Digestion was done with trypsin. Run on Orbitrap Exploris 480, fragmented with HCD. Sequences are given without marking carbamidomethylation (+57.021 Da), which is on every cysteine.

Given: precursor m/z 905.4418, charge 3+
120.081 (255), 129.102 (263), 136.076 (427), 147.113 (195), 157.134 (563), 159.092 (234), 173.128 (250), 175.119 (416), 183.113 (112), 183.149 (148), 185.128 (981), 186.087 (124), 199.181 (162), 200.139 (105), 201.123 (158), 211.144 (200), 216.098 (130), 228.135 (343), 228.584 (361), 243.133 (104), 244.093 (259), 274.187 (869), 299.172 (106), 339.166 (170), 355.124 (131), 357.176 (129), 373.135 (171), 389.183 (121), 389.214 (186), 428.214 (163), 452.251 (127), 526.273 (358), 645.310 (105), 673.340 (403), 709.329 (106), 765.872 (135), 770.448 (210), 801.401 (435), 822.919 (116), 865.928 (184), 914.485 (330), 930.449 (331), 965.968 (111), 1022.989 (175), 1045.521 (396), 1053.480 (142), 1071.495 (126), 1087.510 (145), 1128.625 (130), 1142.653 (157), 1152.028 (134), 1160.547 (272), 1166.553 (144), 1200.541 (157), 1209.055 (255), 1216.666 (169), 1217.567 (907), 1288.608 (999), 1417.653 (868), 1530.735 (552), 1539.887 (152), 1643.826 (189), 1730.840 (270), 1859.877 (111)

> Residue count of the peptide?
24 residues long.

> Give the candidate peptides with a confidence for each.
IAINEENAESLLEAGDMLQFHDVR (confidence 99%)

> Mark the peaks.
ion	m/z
imm F	120.081
a2	157.134
internal SL-28	173.128
y1	175.119
internal SL-18	183.113
b2	185.128
internal NA	186.087
internal IN-28	200.139
internal SL	201.123
internal NE-28	216.098
internal IN	228.135
internal LE	243.133
internal NE	244.093
y2	274.187
internal AIN	299.172
internal INE-18	339.166
internal NEE-18	355.124
internal INE	357.176
internal NEE	373.135
y3	389.214
internal AINE	428.214
y4	526.273
y5	673.340
y12(2+)	709.329
y13(2+)	765.872
y6	801.401
y15(2+)	865.928
y7	914.485
y16(2+)	930.449
y17(2+)	965.968
y18(2+)	1022.989
y8	1045.521
b10-18	1053.480
b10	1071.495
y19(2+)	1087.510
y20(2+)	1152.028
y9	1160.547
y10-17	1200.541
y21(2+)	1209.055
y10	1217.567
y11	1288.608
y12	1417.653
y13	1530.735
y14	1643.826
y15	1730.840
y16	1859.877